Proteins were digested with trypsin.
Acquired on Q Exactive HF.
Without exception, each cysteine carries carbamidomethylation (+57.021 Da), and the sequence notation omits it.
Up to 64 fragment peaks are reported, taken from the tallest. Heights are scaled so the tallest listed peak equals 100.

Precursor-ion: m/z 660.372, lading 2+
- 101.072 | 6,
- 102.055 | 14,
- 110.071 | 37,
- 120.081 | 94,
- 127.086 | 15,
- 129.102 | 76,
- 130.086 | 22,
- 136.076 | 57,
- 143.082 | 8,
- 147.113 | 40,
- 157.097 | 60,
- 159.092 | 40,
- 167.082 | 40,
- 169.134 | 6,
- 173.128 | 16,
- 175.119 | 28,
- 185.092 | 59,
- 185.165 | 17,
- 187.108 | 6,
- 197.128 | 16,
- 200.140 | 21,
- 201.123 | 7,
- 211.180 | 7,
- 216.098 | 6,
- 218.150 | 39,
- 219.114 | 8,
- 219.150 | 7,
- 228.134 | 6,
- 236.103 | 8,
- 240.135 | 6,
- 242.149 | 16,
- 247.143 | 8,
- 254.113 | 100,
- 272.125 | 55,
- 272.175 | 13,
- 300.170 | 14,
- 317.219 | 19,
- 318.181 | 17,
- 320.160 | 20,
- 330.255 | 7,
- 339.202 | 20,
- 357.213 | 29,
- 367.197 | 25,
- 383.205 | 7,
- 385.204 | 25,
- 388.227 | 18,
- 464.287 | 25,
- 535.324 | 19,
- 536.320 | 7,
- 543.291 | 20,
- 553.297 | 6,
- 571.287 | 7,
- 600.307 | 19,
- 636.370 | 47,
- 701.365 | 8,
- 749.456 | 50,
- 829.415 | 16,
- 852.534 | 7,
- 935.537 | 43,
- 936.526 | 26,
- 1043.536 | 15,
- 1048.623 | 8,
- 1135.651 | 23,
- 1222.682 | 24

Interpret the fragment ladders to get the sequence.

Given a precursor m/z of 660.372 and a charge of 2+, the neutral mass equals 1318.729 Da.

Start at 19.018 (water plus a proton) and follow the y series from the C-terminus:
y1 147.113: +128.095 = K
y2 218.150: +71.037 = A
y3 317.219: +99.069 = V
y4 464.287: +147.068 = F
y5 535.324: +71.037 = A
y6 636.370: +101.046 = T
y7 749.456: +113.086 = L/I
y8 935.537: +186.081 = W
y9 1048.623: +113.086 = L/I
y10 1135.651: +87.028 = S
y11 1222.682: +87.031 = S
Last y -> MH+ (whole peptide): 97.05 = P

The b-ion series, read from the N-terminus, with a start of 1.007 (one proton):
b2 185.092: +184.085 = possibly P + S (order not shown)
b3 272.125: +87.033 = S
b4 385.204: +113.079 = L/I
b5 571.287: +186.083 = W

Assigned peptide PSSLWLTAFVAK, theoretical mass 1318.729 Da. The masses do not tell L from I, so that choice is not read from the ladders.

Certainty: high, 99%
Assigned peaks:
- b3-H2O, 254.113
- F immonium, 120.081
- y1-H2O, 129.102
- a2, 157.097
- b2, 185.092
- b3, 272.125
- y7, 749.456
- y6, 636.370
- y8, 935.537
- b2-H2O, 167.082
- y1, 147.113
- W immonium, 159.092
- y2, 218.150
- a4, 357.213
- y4, 464.287
- b4, 385.204
- b4-H2O, 367.197
- y11, 1222.682
- y10, 1135.651
- y1-NH3, 130.086
- y2-H2O, 200.140
- a5, 543.291
- int. TAF, 320.160
- y5, 535.324
- y3, 317.219
- int. AFV, 318.181
- int. LW, 300.170
- int. LW-CO, 272.175
- y9, 1048.623
- int. AF, 219.114
- int. FV, 247.143
- y2-NH3, 201.123
- int. FV-CO, 219.150
- b5, 571.287